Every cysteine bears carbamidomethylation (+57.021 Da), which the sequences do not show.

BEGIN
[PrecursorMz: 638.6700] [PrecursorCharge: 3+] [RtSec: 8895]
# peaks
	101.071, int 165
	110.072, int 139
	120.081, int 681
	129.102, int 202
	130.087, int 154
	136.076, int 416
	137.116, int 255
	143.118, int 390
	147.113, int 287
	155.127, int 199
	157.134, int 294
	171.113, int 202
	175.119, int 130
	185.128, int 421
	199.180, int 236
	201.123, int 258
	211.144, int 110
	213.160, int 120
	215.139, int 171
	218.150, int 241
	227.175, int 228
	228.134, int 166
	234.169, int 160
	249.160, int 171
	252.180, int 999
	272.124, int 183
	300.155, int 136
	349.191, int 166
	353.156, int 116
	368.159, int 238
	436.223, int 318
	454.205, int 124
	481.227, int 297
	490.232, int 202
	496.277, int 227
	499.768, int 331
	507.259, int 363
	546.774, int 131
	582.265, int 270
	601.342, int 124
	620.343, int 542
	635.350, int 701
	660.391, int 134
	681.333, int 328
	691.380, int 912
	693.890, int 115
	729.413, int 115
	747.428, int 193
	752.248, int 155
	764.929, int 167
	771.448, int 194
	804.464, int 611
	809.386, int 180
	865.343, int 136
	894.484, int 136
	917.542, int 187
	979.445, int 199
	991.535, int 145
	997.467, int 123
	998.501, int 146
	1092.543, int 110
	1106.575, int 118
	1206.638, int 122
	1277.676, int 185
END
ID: TNHTQVQSTLLALASMAK (0.90)
Molecular formula: C81H140N24O27S
Intensity explained: 38%
Protein: Calponin-1 (CNN1, P51911)
Protein positions: 115-132
Organism: Homo sapiens
Annotation: 147.113 -> y1 +K | 218.150 -> y2 +A | 349.191 -> y3 +M | 436.223 -> y4 +S | 507.259 -> y5 +A | 620.343 -> y6 +L | 691.380 -> y7 +A | 804.464 -> y8 +L | 917.542 -> y9 +L | 353.156 -> b3 +TNH | 454.205 -> b4 +T | 582.265 -> b5 +Q | 681.333 -> b6 +V | 809.386 -> b7 +Q | 997.467 -> b9 +ST | 129.102 -> y1-H2O | 130.087 -> y1-NH3 | 201.123 -> y2-NH3 | 490.232 -> y5-NH3 | 1092.543 -> b10-H2O | 546.774 -> b10-H2O(2+) | 101.071 -> Q immonium | 110.072 -> H immonium

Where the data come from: Species of origin: Homo sapiens. The sample: material: prostate tissue, FFPE radical prostatectomy; method: Super-SILAC spike-in standard, Q Exactive; extract: whole cell protein extract, FASP digest, SAX fractionation. Which fragmentation method? HCD.